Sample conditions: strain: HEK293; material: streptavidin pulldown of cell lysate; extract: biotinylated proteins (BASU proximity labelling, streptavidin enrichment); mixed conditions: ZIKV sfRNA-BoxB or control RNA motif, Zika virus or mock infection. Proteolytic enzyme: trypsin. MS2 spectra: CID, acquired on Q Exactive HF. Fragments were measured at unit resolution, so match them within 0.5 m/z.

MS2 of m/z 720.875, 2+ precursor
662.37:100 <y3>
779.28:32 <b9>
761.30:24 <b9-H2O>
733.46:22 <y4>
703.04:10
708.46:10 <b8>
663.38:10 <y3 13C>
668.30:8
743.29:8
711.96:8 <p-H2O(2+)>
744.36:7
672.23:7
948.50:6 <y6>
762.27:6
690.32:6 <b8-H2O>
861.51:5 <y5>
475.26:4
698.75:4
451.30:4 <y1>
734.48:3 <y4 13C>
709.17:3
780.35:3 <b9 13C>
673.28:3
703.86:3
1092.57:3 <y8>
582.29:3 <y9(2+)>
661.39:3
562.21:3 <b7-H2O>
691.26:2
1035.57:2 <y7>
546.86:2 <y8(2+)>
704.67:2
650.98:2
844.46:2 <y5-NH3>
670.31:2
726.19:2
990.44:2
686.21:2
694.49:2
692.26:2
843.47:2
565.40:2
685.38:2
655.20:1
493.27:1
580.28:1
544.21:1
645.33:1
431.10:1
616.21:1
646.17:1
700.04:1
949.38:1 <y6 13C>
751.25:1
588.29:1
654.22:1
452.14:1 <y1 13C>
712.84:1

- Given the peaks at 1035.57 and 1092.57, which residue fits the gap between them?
  With a residue mass of 57.02, glycine (G) matches the gap of 57.00.

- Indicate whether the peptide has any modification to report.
  Yes, the peptide bears a TMTpro tag on K12.

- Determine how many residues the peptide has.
  The peptide has 12 residues.

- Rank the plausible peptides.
  * GGYAGSSQAPNK(tmtpro) | almost certain

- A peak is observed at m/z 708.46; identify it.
  Assignment for m/z 708.46: b8, i.e. the first 8 residues (GGYAGSSQ), charge 1+.